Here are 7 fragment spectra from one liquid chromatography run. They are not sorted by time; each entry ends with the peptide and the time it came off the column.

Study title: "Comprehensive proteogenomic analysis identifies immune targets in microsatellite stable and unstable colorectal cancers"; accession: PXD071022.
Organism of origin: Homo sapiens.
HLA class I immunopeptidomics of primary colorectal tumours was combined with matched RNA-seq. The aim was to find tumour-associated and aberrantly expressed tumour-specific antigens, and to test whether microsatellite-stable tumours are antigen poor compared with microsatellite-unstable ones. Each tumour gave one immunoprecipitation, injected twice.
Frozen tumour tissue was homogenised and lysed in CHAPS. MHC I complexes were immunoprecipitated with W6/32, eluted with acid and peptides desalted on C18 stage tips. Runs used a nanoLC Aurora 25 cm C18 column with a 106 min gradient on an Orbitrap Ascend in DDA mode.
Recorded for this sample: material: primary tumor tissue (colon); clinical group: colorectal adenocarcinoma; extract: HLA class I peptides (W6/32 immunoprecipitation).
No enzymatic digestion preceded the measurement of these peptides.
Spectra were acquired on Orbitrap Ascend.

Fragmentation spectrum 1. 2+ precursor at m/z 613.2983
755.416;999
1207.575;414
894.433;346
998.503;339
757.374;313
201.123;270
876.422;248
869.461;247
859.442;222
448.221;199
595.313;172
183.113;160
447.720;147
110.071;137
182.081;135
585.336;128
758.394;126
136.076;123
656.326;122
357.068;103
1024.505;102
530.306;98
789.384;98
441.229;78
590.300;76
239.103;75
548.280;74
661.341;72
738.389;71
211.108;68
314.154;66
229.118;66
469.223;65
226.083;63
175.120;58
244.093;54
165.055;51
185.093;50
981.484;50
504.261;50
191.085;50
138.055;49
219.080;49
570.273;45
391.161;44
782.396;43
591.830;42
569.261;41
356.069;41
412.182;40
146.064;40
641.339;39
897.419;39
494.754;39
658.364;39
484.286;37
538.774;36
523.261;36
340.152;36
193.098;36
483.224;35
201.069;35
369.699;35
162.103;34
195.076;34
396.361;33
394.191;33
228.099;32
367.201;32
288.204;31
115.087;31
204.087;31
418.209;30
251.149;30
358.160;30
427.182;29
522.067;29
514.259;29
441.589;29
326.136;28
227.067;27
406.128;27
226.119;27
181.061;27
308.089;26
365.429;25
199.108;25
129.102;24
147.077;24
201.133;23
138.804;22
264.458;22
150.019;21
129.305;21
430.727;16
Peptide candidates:
1. MSIHTKTTSGY [99%]
Assigned peaks:
182.081 y1
239.103 y2
326.136 y3
427.182 y4
656.326 y6
757.374 y7
894.433 y8
447.720 y8++
504.261 y9++
219.080 b2
469.223 b4
570.273 b5
876.422 y8-H2O
538.774 y10-H2O++
201.069 b2-H2O
314.154 b3-H2O
191.085 a2
441.229 a4
110.071 imm H
136.076 imm Y
Elution time: 33.0 minutes

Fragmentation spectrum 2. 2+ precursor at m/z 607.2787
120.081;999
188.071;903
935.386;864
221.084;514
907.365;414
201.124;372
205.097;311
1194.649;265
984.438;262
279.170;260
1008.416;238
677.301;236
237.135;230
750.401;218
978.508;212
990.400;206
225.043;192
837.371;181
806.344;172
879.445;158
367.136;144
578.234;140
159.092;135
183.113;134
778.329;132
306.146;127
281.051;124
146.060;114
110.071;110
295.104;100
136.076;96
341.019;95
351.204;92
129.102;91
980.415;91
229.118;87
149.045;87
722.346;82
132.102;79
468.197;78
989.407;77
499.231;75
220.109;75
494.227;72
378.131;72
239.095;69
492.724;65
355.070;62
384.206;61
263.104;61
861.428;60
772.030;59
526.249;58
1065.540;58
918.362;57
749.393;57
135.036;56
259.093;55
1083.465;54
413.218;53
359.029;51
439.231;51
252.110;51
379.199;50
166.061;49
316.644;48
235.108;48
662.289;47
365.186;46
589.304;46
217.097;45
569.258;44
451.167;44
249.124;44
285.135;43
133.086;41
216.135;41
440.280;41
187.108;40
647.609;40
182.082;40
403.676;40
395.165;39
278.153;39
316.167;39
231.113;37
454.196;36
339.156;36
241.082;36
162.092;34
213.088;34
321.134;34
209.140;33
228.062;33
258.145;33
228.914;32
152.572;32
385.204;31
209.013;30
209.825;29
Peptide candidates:
1. NHDPNVEEFL [99%]
Assigned peaks:
132.102 y1
279.170 y2
252.110 b2
367.136 b3
578.234 b5
677.301 b6
339.156 b6++
806.344 b7
403.676 b7++
935.386 b8
468.197 b8++
395.165 b7-NH3++
918.362 b8-NH3
569.258 internal PNVEE
110.071 imm H
120.081 imm F
Probable co-eluting peptide: EVFDDLESKM, 2+, precursor 606.78. Ions: b2 229.118, y2 278.153, y3 365.186, y4 494.227, y7 837.371, y8 984.438
Elution time: 84.4 minutes

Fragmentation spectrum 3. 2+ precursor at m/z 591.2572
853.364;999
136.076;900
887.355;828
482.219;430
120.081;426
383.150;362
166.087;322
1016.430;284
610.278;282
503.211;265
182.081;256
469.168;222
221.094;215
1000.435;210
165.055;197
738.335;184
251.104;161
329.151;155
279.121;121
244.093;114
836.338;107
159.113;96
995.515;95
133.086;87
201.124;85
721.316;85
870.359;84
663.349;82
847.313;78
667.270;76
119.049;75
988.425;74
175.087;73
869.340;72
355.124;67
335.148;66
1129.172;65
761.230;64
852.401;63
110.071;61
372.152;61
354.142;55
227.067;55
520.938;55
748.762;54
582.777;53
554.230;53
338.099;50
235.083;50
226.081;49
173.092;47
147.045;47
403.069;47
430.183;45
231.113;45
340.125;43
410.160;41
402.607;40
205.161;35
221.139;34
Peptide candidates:
1. NHMVQQDYF [99%]
Assigned peaks:
166.087 y1
329.151 y2
383.150 b3
482.219 b4
610.278 b5
738.335 b6
853.364 b7
1016.430 b8
554.230 y4-H2O
235.083 b2-NH3
721.316 b6-NH3
836.338 b7-NH3
244.093 internal QD
372.152 internal QQD
110.071 imm H
120.081 imm F
136.076 imm Y
Elution time: 62.1 minutes

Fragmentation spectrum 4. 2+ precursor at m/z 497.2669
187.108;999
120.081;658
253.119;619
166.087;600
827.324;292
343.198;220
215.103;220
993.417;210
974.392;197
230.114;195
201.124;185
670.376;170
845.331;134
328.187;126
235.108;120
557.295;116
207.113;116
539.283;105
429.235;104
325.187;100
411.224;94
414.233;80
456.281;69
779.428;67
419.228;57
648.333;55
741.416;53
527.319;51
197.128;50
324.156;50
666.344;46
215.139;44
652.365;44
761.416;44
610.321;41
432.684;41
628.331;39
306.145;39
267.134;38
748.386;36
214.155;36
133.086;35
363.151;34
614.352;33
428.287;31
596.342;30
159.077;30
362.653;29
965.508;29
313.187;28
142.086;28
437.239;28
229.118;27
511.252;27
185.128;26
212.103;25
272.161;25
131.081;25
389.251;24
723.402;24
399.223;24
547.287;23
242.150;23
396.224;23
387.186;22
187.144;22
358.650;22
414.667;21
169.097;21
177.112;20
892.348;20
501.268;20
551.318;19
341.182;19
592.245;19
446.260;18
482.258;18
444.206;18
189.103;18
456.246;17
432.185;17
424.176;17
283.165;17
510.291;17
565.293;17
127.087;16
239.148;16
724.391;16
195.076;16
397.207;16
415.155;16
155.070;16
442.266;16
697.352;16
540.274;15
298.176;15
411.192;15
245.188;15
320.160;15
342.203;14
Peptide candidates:
1. DVITQIASF [99%]
Assigned peaks:
166.087 y1
253.119 y2
324.156 y3
437.239 y4
565.293 y5
666.344 y6
779.428 y7
215.103 b2
328.187 b3
429.235 b4
557.295 b5
670.376 b6
741.416 b7
235.108 y2-H2O
306.145 y3-H2O
419.228 y4-H2O
547.287 y5-H2O
648.333 y6-H2O
761.416 y7-H2O
411.224 b4-H2O
539.283 b5-H2O
652.365 b6-H2O
723.402 b7-H2O
724.391 b7-NH3
187.108 a2
131.081 internal AS-CO
159.077 internal AS
185.128 internal IA
187.144 internal IT-CO
197.128 internal IT-H2O
212.103 internal TQ-H2O
214.155 internal QI-CO
215.139 internal IT
230.114 internal TQ
242.150 internal QI
272.161 internal IAS
313.187 internal QIA
325.187 internal ITQ-H2O
343.198 internal ITQ
414.233 internal TQIA
442.266 internal VITQ
456.281 internal ITQI
120.081 imm F
Elution time: 112.5 minutes

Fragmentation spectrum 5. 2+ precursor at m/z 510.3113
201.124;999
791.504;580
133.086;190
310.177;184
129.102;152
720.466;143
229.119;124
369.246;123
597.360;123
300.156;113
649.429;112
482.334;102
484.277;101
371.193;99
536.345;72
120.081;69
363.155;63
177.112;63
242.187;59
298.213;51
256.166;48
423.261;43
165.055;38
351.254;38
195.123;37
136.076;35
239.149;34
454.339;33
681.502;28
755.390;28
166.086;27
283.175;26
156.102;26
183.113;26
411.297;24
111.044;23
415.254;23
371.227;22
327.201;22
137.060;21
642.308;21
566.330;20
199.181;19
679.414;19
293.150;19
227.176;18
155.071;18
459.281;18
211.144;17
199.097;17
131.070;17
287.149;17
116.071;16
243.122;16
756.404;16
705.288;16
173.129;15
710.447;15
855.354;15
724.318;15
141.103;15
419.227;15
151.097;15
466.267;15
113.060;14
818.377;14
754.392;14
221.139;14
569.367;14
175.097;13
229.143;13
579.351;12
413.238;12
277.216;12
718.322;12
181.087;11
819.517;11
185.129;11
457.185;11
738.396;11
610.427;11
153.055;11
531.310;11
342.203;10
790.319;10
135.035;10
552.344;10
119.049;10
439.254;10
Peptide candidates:
1. DIAALLIKY [99%]
Assigned peaks:
310.177 y2
423.261 y3
536.345 y4
649.429 y5
720.466 y6
791.504 y7
229.119 b2
300.156 b3
371.193 b4
484.277 b5
597.360 b6
710.447 b7
293.150 y2-NH3
466.267 b5-H2O
579.351 b6-H2O
201.124 a2
569.367 a6
185.129 internal IA
199.181 internal LL-CO
227.176 internal LL
242.187 internal IK
256.166 internal IAA
298.213 internal ALL
411.297 internal ALLI
136.076 imm Y
Elution time: 110.2 minutes

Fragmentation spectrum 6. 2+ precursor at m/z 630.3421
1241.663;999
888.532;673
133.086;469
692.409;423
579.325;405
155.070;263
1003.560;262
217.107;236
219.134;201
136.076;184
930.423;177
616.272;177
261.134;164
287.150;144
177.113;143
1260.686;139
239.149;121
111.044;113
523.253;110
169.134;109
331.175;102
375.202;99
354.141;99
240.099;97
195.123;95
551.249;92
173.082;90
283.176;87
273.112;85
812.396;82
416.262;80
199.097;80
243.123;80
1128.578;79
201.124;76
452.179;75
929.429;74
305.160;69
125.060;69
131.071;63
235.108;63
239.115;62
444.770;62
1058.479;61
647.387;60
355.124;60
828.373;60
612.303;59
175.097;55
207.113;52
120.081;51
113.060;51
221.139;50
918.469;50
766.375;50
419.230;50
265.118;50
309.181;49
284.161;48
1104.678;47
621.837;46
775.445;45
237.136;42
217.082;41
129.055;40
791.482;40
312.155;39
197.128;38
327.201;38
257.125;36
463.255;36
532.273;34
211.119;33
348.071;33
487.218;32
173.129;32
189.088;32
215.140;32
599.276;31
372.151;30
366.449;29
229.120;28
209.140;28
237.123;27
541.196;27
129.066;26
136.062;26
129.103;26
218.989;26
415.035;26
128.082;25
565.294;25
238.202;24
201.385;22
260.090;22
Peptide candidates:
1. QQDPVIYQRL [99%]
Assigned peaks:
416.262 y3
579.325 y4
692.409 y5
791.482 y6
888.532 y7
444.770 y7++
1003.560 y8
257.125 b2
372.151 b3
1128.578 b9
239.115 b2-H2O
240.099 b2-NH3
354.141 b3-H2O
355.124 b3-NH3
452.179 b4-NH3
551.249 b5-NH3
312.155 internal DPV
136.076 imm Y
Elution time: 67.2 minutes

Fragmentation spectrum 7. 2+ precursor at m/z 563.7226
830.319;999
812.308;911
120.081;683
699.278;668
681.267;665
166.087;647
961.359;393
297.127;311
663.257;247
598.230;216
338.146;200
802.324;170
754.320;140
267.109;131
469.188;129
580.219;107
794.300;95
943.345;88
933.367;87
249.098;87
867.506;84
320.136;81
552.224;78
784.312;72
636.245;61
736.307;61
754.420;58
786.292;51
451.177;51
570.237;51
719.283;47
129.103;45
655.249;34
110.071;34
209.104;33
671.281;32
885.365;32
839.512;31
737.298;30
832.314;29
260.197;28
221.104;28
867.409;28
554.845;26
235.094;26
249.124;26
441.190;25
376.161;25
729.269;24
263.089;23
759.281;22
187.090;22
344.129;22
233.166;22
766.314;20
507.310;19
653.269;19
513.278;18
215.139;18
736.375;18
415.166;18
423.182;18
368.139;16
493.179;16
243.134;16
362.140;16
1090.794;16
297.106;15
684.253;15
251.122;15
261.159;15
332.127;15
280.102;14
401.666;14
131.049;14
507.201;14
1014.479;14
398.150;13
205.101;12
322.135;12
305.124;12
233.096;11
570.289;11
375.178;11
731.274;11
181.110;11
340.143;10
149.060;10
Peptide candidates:
1. EHAMETMMF [99%]
Assigned peaks:
166.087 y1
297.127 y2
267.109 b2
338.146 b3
469.188 b4
598.230 b5
699.278 b6
830.319 b7
961.359 b8
249.098 b2-H2O
320.136 b3-H2O
451.177 b4-H2O
580.219 b5-H2O
681.267 b6-H2O
812.308 b7-H2O
943.345 b8-H2O
441.190 a4
570.237 a5
671.281 a6
802.324 a7
933.367 a8
181.110 internal HA-CO
205.101 internal TM-CO
209.104 internal HA
233.096 internal TM
235.094 internal MM-CO
263.089 internal MM
332.127 internal AME
340.143 internal HAM
344.129 internal MET-H2O
362.140 internal MET
493.179 internal METM
110.071 imm H
120.081 imm F
Elution time: 83.3 minutes